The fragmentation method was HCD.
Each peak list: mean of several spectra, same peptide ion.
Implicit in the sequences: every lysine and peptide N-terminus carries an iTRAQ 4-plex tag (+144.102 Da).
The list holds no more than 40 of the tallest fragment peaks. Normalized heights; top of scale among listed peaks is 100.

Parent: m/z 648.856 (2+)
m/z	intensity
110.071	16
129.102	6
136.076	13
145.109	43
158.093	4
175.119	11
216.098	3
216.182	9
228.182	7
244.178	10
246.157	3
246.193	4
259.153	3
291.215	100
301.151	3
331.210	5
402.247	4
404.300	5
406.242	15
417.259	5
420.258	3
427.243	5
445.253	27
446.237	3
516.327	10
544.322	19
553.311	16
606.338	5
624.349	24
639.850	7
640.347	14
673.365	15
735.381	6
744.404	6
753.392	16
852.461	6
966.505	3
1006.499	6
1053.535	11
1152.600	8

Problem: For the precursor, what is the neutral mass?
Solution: 1295.697 Da. Working: subtract the proton mass 1.00728 from the m/z, then multiply by 2.

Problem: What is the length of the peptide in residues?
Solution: 9 amino acid residues.

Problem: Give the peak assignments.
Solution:
m/z 145.109: whole tag
m/z 216.182: a1
m/z 244.178: b1
m/z 291.215: y1
m/z 301.151: internal SNV
m/z 331.210: b2
m/z 406.242: y2
m/z 417.259: a3
m/z 427.243: b3-H2O
m/z 445.253: b3
m/z 516.327: a4
m/z 544.322: b4
m/z 553.311: y3
m/z 606.338: y4-H2O
m/z 624.349: y4
m/z 639.850: precursor-H2O²⁺
m/z 640.347: precursor-NH3²⁺
m/z 673.365: b5
m/z 735.381: y5-H2O
m/z 744.404: b6
m/z 753.392: y5
m/z 852.461: y6
m/z 966.505: y7
m/z 1006.499: b8
m/z 1053.535: y8

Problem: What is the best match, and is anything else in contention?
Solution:
1. VSNVEAFDK - 0.99

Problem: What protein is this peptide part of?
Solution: Myosin-A (MyoA, Q8IDR3), residues 18 to 26.